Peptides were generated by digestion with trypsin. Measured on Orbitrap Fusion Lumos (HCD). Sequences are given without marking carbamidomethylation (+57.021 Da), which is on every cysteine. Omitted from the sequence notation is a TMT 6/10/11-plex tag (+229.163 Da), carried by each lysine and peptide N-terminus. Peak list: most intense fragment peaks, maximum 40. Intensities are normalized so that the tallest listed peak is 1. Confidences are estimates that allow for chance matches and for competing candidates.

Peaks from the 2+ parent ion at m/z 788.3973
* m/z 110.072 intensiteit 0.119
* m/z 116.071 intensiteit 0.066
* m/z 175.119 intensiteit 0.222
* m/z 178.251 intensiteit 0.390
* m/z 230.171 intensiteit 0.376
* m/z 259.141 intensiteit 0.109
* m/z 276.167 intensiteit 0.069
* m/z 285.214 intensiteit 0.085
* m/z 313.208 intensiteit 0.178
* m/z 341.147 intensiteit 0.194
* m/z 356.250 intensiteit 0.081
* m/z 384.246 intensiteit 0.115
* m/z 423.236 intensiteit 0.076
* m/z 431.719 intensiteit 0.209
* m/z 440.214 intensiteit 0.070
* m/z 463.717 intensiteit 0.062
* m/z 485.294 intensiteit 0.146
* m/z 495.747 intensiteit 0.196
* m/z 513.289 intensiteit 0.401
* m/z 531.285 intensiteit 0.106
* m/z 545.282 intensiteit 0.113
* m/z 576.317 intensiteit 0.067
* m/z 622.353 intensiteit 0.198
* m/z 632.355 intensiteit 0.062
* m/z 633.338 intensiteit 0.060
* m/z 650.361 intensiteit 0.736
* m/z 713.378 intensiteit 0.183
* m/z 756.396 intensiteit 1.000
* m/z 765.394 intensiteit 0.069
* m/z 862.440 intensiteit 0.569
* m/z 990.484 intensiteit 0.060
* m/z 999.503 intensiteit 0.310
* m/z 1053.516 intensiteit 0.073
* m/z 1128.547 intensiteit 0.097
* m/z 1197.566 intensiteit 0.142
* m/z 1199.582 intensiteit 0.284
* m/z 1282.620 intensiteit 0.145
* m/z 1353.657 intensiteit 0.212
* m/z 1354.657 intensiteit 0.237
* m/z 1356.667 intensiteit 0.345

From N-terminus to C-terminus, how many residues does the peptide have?
The peptide is 11 residues long.

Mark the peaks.
| m/z | ion |
|---|---|
| 175.119 | y1 +R |
| 276.167 | y2 +T |
| 423.236 | y3 +F |
| 650.361 | y5 +QV |
| 765.394 | y6 +D |
| 862.440 | y7 +P |
| 999.503 | y8 +H |
| 1128.547 | y9 +E |
| 1199.582 | y10 +A |
| 463.717 | b6^2+ |
| 259.141 | y2-17 |
| 632.355 | y5-18 |
| 633.338 | y5-17 |
| 384.246 | b2-64 |
| 513.289 | b3-64 |
| 990.484 | b7-64 |
| 1282.620 | b9-18 |
| 756.396 | p-64^2+ |
| 341.147 | internal PDQ |
| 440.214 | internal PDQV |
| 110.072 | Imm-H |
| 230.171 | intact tag |

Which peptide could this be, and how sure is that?
M(+15.99)AEHPDQVFTR
Confidence in the match: secure

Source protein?
Stage 0 sporulation protein A homolog (Dhaf_1285, B8G223), residues 172 to 182.

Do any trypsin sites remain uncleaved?
No.

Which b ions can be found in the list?
b6.

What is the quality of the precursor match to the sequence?
Calculated m/z: 788.3930; error: +5.5 ppm.